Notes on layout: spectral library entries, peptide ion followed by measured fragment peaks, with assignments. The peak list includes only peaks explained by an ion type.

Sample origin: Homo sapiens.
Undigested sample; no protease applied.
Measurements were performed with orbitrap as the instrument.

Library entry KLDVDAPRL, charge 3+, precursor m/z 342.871
624.333;2 <b6-H2O>
571.313;45 <b5>
554.288;2 <b5-NH3>
553.304;7 <b5-H2O>
543.319;4 <a5>
443.216;2 <int(LDVD)>
440.227;2 <int(DAPR)>
439.261;4 <b4-NH3>
438.274;2 <b4-H2O>
385.258;100 <y3>
368.230;8 <y3-NH3>
357.214;23 <b3>
340.186;5 <b3-NH3>
339.204;7 <b3-H2O>
330.132;2 <int(DVD)>
329.218;3 <a3>
288.204;14 <y2>
271.177;6 <y2-NH3>
254.162;17 <int(PR)>
242.186;5 <b2>
225.160;2 <b2-NH3>
224.177;3 <b2-H2O>
215.103;2 <int(DV)>
214.192;2 <a2>
193.132;20 <y3++>
187.109;3 <int(DV-CO)>
132.102;4 <y1>
101.108;3 <a1>
88.040;29 <imm. D>
86.098;14 <imm. L/I>
84.081;39 <imm. K-NH3>
72.079;23 <imm. V>
P(correct): 0.99